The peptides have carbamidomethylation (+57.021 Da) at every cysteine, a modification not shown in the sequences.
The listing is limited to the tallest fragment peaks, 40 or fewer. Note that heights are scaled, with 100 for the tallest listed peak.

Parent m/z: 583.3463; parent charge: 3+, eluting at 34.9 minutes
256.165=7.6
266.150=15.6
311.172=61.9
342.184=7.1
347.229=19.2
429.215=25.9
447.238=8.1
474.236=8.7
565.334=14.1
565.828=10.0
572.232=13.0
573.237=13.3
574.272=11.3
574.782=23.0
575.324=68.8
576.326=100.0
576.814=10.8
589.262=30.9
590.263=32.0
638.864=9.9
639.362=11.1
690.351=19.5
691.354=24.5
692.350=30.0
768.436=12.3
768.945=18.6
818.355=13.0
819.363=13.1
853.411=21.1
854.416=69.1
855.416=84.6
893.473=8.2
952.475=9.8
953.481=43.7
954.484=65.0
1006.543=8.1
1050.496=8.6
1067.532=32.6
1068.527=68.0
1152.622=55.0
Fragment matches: y11 (1152.622), y11++ (576.814), y15++ (768.436), y15++ isotope (768.945)
Candidates, best first:
1) VIAALKPPFPVHAFIGA | uncertain
Measured neutral mass: 1747.017 Da

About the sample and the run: This sample is of Myxococcus xanthus DK 1622 origin. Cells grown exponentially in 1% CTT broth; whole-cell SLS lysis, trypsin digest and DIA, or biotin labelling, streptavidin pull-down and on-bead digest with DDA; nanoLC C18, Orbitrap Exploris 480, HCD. Enzyme: trypsin. Instrument: Orbitrap Exploris 480 (fragmentation by HCD).